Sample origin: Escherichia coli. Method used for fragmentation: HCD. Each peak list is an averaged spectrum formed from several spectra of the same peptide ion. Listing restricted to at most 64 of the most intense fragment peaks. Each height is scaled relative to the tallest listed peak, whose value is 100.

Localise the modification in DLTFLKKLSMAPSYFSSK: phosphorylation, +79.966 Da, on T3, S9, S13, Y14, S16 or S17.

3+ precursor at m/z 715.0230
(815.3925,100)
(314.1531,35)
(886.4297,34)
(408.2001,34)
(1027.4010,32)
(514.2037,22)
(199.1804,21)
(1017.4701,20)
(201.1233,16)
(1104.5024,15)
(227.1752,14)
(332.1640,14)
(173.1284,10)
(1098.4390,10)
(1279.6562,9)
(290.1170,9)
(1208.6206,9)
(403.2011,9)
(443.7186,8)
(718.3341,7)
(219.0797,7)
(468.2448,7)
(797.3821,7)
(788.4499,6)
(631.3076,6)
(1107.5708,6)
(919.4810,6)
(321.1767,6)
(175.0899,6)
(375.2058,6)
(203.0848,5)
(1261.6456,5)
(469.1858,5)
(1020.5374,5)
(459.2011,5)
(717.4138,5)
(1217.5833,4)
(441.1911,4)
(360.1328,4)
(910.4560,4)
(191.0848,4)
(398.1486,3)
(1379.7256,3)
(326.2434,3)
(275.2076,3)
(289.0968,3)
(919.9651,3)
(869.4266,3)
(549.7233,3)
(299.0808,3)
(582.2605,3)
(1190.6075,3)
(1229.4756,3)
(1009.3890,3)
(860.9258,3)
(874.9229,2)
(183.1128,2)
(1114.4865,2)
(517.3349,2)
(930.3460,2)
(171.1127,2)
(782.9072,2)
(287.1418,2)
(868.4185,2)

Localized to T3: DLT[Phospho]FLKKLSMAPSYFSSK. The fragment evidence, y10 at 1104.5024 and y11 at 1217.5833, agrees with T3 but not with S9. It is T3, and not S13, that fits y7^2 at 408.2001, y7 at 815.3925 and y8 at 886.4297. Checked against y7^2 at 408.2001, y7 at 815.3925 and y8 at 886.4297: T3 fits, no fit for Y14.

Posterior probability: 95%
Fragment matches:
- internal MA-CO, 175.0899
- internal SM-CO, 191.0848
- a2, 201.1233
- internal MA, 203.0848
- internal SM, 219.0797
- internal SMA, 290.1170
- internal LSM-H2O, 314.1531
- y3, 321.1767
- internal LSM, 332.1640
- internal LSMA, 403.2011
- y7^2, 408.2001
- y8^2, 443.7186
- y4, 468.2448
- internal PSYFS, 582.2605
- y5, 631.3076
- y6, 718.3341
- y7-H2O, 797.3821
- y7, 815.3925
- y8-H2O, 868.4185
- y8, 886.4297
- y9, 1017.4701
- y10, 1104.5024
- y11, 1217.5833